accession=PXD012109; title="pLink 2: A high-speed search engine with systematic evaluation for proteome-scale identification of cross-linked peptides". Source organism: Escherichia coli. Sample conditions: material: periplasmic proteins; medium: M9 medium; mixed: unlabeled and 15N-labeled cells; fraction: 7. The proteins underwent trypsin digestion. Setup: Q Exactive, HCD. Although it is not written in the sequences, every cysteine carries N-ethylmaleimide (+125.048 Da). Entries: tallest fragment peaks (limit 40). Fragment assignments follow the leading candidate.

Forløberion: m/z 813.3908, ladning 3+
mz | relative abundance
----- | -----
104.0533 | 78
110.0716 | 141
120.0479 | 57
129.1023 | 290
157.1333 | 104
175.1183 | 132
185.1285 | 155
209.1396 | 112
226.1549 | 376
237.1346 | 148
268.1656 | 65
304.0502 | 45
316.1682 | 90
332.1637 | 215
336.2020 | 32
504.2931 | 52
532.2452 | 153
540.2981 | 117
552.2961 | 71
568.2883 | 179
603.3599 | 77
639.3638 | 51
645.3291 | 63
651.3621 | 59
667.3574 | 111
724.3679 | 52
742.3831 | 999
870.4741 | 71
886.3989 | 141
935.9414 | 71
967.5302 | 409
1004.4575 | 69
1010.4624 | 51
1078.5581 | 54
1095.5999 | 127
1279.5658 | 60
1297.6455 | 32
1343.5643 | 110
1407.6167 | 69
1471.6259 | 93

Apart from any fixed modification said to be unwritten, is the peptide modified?
Yes. What should be reported: oxidation on M3.

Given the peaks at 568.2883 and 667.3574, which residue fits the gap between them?
Taking the difference yields 99.0691, in agreement with valine (V), residue mass 99.0684.

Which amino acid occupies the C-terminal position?
Residue: arginine (R).

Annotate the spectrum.
| m/z | ion |
|---|---|
| 104.0533 | immonium M |
| 110.0716 | immonium H |
| 157.1333 | a2 |
| 175.1183 | y1 |
| 185.1285 | b2 |
| 209.1396 | internal VH-28 |
| 226.1549 | internal PK |
| 237.1346 | internal VH |
| 268.1656 | b3-64 |
| 332.1637 | b3 |
| 336.2020 | internal VHV |
| 504.2931 | b5-64 |
| 532.2452 | y6 |
| 540.2981 | a5 |
| 568.2883 | b5 |
| 603.3599 | b6-64 |
| 639.3638 | a6 |
| 645.3291 | y7 |
| 667.3574 | b6 |
| 724.3679 | b7 |
| 742.3831 | y8 |
| 870.4741 | y9 |
| 886.3989 | y18^2 |
| 935.9414 | y19^2 |
| 967.5302 | y10 |
| 1004.4575 | y20^2 |
| 1010.4624 | b10 |
| 1078.5581 | y11-17 |
| 1095.5999 | y11 |
| 1279.5658 | b13-64 |
| 1297.6455 | y13 |
| 1343.5643 | b13 |
| 1471.6259 | b14 |

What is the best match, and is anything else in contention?
ALM[+15.9949]VHVGGDNMSDQPKPLGGGGER, probability 0.99

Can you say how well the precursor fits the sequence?
Since the calculated m/z is 813.3899, the error works out to +1.1 ppm.